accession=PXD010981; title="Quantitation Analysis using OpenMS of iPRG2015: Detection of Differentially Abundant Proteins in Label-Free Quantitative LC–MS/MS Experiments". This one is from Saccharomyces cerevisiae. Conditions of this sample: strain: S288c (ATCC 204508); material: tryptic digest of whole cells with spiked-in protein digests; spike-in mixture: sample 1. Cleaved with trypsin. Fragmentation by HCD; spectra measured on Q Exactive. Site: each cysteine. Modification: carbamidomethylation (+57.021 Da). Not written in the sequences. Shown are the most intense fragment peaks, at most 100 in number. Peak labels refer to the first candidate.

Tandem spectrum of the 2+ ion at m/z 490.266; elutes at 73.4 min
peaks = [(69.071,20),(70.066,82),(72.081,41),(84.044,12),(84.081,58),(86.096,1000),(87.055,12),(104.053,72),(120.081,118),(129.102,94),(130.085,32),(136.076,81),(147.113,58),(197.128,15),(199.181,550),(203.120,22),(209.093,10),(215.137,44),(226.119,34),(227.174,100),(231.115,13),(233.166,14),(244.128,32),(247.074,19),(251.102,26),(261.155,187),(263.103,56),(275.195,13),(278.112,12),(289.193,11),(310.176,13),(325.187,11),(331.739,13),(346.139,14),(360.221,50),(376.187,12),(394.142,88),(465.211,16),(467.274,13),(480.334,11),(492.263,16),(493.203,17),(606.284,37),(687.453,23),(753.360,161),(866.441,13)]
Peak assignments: immonium V = 72.081 | immonium K-NH3 = 84.081 | immonium L/I = 86.096 | immonium N = 87.055 | immonium M = 104.053 | immonium F = 120.081 | y1-H2O = 129.102 | y1-NH3 = 130.085 | y1 = 147.113 | a2 = 199.181 | int MV-CO = 203.120 | b2 = 227.174 | int MV = 231.115 | y2-NH3 = 244.128 | int DM = 247.074 | y2 = 261.155 | int FD = 263.103 | int DMV = 346.139 | y3 = 360.221 | int IFD = 376.187 | int FDM = 394.142 | y5 = 606.284 | y6 = 753.360 | y7 = 866.441
Rank 1: LIFDMVNK
Chance of being right: 50%
Not ruled out: LLFDMVNK, 50%
Mass alone cannot separate the I and L versions.
Neutral mass: 978.517 Da